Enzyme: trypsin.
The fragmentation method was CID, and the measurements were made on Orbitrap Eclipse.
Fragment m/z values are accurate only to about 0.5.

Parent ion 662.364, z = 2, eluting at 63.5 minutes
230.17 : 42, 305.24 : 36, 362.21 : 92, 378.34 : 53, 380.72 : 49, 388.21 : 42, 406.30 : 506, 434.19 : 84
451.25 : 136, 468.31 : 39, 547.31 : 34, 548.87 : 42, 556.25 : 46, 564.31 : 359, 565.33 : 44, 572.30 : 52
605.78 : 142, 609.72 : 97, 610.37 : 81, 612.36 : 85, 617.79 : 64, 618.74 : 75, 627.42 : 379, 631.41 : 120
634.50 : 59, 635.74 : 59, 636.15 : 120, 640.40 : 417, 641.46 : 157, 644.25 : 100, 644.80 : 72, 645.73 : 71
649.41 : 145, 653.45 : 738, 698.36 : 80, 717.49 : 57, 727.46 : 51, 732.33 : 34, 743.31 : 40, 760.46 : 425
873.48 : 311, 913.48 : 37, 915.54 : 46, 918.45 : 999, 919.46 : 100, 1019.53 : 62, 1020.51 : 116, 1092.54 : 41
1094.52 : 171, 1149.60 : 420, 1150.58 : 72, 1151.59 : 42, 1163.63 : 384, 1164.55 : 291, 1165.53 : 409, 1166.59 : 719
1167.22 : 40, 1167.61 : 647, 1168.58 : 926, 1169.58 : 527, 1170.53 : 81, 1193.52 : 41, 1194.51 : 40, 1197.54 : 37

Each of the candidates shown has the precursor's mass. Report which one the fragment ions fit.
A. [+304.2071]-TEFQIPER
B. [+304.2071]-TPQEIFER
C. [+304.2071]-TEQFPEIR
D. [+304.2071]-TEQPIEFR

B ([+304.2071]-TPQEIFER).

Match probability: 99%
Marked peaks: y7 at 918.45, prec-H2O^2 at 653.45, b1 at 406.30, b4 at 760.46, b7 at 1149.60, y4 at 564.31, b5 at 873.48, y3 at 451.25, b3 at 631.41, b6 at 1020.51, y7 13C at 919.46, y3-NH3 at 434.19, b7 13C at 1150.58, a1 at 378.34, y4 13C at 565.33, b4-NH3 at 743.31, y4-NH3 at 547.31